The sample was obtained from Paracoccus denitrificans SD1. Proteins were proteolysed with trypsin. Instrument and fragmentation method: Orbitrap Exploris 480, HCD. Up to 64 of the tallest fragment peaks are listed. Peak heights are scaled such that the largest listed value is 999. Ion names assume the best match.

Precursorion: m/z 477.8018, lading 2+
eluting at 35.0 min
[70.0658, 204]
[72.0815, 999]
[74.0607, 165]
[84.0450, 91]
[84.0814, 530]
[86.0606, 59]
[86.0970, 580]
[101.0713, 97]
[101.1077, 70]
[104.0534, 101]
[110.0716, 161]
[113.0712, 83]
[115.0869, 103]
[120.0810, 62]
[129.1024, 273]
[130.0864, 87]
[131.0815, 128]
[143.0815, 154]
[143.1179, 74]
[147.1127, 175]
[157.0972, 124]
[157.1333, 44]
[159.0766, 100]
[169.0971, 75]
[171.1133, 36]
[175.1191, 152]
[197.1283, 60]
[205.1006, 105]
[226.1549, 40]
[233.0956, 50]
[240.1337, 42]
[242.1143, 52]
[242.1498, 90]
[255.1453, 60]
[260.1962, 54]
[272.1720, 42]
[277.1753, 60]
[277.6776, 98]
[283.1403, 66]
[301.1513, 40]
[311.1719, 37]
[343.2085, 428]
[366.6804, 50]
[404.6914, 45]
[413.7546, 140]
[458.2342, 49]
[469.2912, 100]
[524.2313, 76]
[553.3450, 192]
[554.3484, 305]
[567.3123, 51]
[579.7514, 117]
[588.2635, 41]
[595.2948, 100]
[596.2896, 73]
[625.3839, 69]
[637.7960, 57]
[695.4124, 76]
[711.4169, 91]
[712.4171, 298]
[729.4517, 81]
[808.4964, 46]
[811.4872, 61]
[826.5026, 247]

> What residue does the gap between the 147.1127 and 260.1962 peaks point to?
Subtraction gives 113.0835, which matches the residue mass of leucine or isoleucine (L/I) (113.0841).

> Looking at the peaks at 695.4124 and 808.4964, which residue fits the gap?
Gap of 113.0840 observed, consistent with residue mass 113.0841 for leucine or isoleucine (L/I).

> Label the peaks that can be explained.
y1 147.1127; y2 260.1962; y7 729.4517; y8 826.5026; y8^2+ 413.7546; b2 226.1549; b7 695.4124; b8 808.4964; y1-H2O 129.1024; y1-NH3 130.0864; y7-NH3 712.4171; a1 101.1077; parent-NH3^2+ 469.2912; int PGVEAL 567.3123; imm. P 70.0658; imm. V 72.0815; imm. E-H2O 84.0450; imm. K-NH3 84.0814; imm. L/I 86.0970

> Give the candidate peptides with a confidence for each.
1. KPGVEALLK: 0.98

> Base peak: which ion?
m/z 72.0815, ion imm. V, the immonium ion of valine.

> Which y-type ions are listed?
y1, y2, y7 and y8.